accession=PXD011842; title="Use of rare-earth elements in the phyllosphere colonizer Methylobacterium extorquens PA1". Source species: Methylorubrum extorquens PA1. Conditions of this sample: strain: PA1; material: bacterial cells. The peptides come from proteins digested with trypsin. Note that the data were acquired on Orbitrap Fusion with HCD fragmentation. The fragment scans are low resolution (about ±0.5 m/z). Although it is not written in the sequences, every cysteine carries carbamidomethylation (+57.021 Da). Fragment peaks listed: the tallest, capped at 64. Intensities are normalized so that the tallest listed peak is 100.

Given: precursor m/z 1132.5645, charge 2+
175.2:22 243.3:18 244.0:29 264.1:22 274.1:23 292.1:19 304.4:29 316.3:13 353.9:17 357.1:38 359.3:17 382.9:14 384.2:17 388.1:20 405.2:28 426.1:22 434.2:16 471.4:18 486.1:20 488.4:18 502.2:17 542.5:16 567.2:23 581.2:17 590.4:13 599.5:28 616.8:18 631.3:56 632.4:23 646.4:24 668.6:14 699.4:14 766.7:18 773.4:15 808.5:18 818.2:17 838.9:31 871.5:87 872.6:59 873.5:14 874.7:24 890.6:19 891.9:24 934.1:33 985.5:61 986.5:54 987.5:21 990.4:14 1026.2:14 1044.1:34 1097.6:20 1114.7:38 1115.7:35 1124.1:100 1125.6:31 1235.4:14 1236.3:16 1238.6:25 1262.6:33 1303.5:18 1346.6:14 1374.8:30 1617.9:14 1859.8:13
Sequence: QYLGGELEIEFNPQGTLAER [confident]
Error: +1.0 ppm | Explained intensity: 36% | Bonds covered: 9 of 19 | Neutral mass: 2263.114 Da | Order taken from the database: Q1-Y2, G4-E8, I9-F11, P13-Q14, G15-T16, L17-A18
Ions assigned: 175.2 = y(1)+, 264.1 = a(2)+, 274.1 = b(2)-H2O+, 292.1 = b(2)+, 304.4 = y(2)+, 388.1 = b(3)-NH3+, 405.2 = b(3)+, 471.4 = y(4)-NH3+, 488.4 = y(4)+, 502.2 = b(5)-NH3+, 631.3 = b(6)-NH3+ or y(11)++, 646.4 = y(6)+, 871.5 = y(8)+, 872.6 = y(8)+ M+1, 890.6 = b(8)+, 985.5 = y(9)+, 1262.6 = b(11)-NH3+, 1374.8 = y(12)+